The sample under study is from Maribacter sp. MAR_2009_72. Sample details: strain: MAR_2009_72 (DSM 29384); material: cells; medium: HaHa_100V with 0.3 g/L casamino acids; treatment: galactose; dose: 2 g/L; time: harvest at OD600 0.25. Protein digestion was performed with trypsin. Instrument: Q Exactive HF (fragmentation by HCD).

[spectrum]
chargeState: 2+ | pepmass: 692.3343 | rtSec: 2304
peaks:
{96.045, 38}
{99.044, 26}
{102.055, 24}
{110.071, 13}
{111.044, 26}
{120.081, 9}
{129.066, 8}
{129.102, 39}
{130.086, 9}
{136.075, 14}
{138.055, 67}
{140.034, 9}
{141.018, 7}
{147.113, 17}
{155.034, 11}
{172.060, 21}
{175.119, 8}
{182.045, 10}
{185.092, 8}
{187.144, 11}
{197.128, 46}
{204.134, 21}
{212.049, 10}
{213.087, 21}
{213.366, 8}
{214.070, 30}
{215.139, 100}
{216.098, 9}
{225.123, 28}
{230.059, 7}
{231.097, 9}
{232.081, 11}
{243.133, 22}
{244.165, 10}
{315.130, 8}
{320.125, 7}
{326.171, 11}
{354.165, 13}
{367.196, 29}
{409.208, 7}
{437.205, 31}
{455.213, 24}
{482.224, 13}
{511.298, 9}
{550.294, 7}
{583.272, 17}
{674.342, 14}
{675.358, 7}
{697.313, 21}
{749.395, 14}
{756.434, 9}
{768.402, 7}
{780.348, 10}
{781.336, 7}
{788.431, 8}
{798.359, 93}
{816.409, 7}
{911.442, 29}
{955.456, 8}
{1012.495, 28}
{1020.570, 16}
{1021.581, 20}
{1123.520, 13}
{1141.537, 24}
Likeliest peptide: EIETITNTDYGK
Match confidence: 0.99
Precursor error: -1.8 ppm | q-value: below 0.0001 | Precursor neutral mass: 1382.654 Da | Residues whose order the peaks leave open: E1-I2
Marked peaks: a1 at 102.055; y1-H2O at 129.102; y1-NH3 at 130.086; Imm-Y at 136.075; y1 at 147.113; y2 at 204.134; int(ET-H2O) at 213.087; a2 at 215.139; int(TN) at 216.098; b2-H2O at 225.123; int(ET) at 231.097; b2 at 243.133; b3-H2O at 354.165; y3 at 367.196; b4-H2O at 455.213; y4 at 482.224; y5 at 583.272; y6 at 697.313; y7-H2O at 780.348; y7-NH3 at 781.336; y7 at 798.359; y8 at 911.442; y9 at 1012.495; y10-H2O at 1123.520; y10 at 1141.537